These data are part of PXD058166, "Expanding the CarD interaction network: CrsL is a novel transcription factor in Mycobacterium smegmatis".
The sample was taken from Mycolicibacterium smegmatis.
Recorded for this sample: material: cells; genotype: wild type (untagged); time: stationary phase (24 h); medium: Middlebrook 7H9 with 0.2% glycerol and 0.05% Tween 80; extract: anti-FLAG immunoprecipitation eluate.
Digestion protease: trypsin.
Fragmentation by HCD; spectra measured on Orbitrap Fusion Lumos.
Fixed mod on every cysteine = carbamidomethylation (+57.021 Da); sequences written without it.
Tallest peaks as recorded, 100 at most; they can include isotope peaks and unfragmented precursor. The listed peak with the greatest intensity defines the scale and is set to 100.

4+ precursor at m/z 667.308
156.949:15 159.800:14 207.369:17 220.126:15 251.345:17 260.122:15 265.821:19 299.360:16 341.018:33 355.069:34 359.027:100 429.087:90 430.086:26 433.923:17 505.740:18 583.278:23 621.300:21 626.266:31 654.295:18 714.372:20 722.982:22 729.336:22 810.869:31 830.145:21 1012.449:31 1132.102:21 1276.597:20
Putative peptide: AGTERPFTGEYTDTKTEGVYQCR (0.60); or other (0.40)
Measured neutral mass: 2665.203 Da
Fragment annotation: 1012.449 = y8 | 626.266 = y4 | 810.869 = y13^2 | 729.336 = y12^2 | 621.300 = y10^2